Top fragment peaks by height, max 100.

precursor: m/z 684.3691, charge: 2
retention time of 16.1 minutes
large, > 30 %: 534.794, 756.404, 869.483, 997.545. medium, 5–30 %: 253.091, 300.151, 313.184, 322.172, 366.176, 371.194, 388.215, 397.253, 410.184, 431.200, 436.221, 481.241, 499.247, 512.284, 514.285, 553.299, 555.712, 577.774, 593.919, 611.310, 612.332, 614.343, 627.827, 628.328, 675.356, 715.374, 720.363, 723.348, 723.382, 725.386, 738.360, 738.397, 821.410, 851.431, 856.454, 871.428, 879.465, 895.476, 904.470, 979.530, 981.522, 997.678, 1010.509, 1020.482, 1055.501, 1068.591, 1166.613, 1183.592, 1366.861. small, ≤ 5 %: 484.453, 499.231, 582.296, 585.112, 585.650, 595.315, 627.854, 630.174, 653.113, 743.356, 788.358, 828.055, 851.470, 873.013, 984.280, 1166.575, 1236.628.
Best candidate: LADAQIMLDHLK [0.99]
Mods: none
Elemental formula: C60H102N16O18S
Backbone bonds with an ion: 9 of 11
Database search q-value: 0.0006
Protein: Unconventional myosin-XVIIIa (Myo18a, Q9JMH9)
Protein's organism: Mus musculus
Residues whose order the peaks leave open: M7-L8, H10-L11
Fragment matches: 253.091 = int(DH) | 300.151 = b3 | 313.184 = int(AQI) | 366.176 = int(LDH) | 371.194 = b4 | 397.253 = y3 | 481.241 = b5-H2O | 499.247 = b5 | 512.284 = y4 | 534.794 = y9 2+ | 595.315 = b6-NH3 | 611.310 = b11 2+ | 612.332 = b6 | 627.827 = y11 2+ | 628.328 = y11 2+ iso1 | 675.356 = prec-H2O 2+ | 738.397 = y6-H2O | 756.404 = y6 | 851.470 = y7-H2O | 856.454 = b8 | 869.483 = y7 | 979.530 = y8-H2O | 997.545 = y8 | 1068.591 = y9 | 1166.575 = y10-NH3 | 1183.592 = y10 | 1236.628 = y11-H2O

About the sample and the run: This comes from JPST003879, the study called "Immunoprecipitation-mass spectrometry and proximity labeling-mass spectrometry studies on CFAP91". Sample: Mus musculus. Experimental condition: method: nanoLC-MS/MS, timsTOF Pro. The protease used was trypsin.